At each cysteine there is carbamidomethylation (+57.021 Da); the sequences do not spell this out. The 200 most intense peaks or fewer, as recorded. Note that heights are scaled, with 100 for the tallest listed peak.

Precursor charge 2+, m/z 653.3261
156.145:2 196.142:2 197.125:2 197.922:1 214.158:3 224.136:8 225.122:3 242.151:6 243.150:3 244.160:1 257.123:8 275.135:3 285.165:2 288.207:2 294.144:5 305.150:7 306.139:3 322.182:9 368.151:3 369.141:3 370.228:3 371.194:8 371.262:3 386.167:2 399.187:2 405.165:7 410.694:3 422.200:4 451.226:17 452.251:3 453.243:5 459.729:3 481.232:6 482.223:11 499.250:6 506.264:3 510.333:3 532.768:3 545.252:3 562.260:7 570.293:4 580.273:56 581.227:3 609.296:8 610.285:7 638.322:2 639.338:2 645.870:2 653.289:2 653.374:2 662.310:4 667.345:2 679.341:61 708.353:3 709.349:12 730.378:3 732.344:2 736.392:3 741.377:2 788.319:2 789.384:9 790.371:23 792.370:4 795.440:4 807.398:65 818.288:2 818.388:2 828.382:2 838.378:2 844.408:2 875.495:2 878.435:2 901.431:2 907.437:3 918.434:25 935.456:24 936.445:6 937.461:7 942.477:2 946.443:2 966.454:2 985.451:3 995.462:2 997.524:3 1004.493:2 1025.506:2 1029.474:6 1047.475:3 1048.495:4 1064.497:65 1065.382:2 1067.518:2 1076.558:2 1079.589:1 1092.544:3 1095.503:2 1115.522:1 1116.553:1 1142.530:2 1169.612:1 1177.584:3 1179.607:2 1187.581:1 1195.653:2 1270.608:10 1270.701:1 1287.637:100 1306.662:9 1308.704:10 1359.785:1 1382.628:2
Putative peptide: QLEQQVEEFR
Match probability: 99%
Calculated monoisotopic mass: 1304.6361 Da
Error: +1.2 ppm
Explained intensity: 57%
Source protein: Apolipoprotein A-IV (Apoa4, P06728)
Location: 295-304
Species: Mus musculus
Precursor neutral mass: 1304.638 Da
Residues the ladder does not order: F9-R10
Interpreted peaks:
* 807.398 = y6
* 1064.497 = y8
* 679.341 = y5
* 580.273 = y4
* 918.434 = y7-17
* 935.456 = y7
* 790.371 = y6-17
* 451.226 = y3
* 709.349 = b6-17
* 482.223 = b4-17
* 322.182 = y2
* 789.384 = y6-18
* 224.136 = b2-18
* 609.296 = b5-18
* 257.123 = internal-QQ
* 371.194 = b3
* 610.285 = b5-17
* 562.260 = y4-18
* 499.250 = b4
* 242.151 = b2
* 662.310 = y5-17
* 1047.475 = y8-17
* 225.122 = b2-17
* 1177.584 = y9
* 966.454 = b8-18
* 386.167 = internal-EQQ

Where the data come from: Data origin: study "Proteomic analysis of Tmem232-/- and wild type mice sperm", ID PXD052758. The sample originates from Mus musculus. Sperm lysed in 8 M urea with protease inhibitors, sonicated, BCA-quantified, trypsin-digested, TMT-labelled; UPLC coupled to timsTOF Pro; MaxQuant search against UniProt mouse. Sample conditions: material: sperm from caudal epididymis; time: 8 weeks old; multiplexed genotypes: Tmem232 knockout and wild type. Protease for the digest: trypsin. What were the spectra measured on? timsTOF Pro. The software merged each recognised isotope cluster into one peak at charge 1.